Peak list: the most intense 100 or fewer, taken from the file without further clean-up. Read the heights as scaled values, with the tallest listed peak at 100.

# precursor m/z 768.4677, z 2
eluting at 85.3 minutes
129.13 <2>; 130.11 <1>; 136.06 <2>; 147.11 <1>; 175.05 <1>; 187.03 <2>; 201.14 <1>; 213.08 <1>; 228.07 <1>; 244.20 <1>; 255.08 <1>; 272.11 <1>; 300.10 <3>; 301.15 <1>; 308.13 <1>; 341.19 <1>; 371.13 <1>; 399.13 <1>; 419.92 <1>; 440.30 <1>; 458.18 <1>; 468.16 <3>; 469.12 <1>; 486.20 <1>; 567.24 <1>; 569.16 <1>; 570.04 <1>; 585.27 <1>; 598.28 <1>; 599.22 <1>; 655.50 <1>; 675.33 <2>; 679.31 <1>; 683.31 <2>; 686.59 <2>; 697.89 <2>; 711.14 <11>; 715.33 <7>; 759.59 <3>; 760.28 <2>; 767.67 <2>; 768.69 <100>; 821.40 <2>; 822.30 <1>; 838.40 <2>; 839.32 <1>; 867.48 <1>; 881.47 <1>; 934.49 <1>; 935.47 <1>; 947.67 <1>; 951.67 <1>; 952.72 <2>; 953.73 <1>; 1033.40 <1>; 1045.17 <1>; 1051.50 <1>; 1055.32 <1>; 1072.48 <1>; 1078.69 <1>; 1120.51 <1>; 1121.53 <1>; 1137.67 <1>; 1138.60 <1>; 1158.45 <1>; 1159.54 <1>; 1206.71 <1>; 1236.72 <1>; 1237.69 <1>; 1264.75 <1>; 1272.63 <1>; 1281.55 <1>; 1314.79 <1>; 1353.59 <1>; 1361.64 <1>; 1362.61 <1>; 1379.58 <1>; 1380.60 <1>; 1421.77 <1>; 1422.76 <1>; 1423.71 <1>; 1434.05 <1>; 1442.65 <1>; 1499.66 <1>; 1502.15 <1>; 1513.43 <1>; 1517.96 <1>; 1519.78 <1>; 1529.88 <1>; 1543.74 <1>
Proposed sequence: DALVSVLPTIRVPR (0.99)
Calculated mass: 1534.9195 Da
Backbone bonds with an ion: 9 of 13
Neutral mass: 1534.921 Da
Marked peaks: 175.05: y1 | 187.03: b2 | 255.08: y2-NH3 | 300.10: b3 | 399.13: b4 | 419.92: y7^2+ | 458.18: a5 | 468.16: b5-H2O | 469.12: b5-H2O M+1 | 486.20: b5 | 567.24: b6-H2O | 569.16: y10^2+ | 585.27: b6 | 675.33: y12^2+ | 711.14: y13^2+ | 759.59: p-H2O^2+ | 821.40: y7-NH3 | 822.30: y7-NH3 M+1 | 838.40: y7 | 839.32: y7 M+1 | 934.49: y8-NH3 | 951.67: y8 | 1137.67: y10 | 1264.75: b12 | 1361.64: b13 | 1362.61: b13 M+1

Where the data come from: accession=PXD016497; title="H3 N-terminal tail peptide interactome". organism=Xenopus laevis. Sample details: material: egg extract; extract: biotinylated H3.3 N-terminal tail peptide pull-down, streptavidin beads. Proteins were cut into peptides with trypsin. How were the spectra acquired? On Orbitrap Fusion, using HCD. Low-resolution MS/MS; allow 0.5 m/z on fragment masses.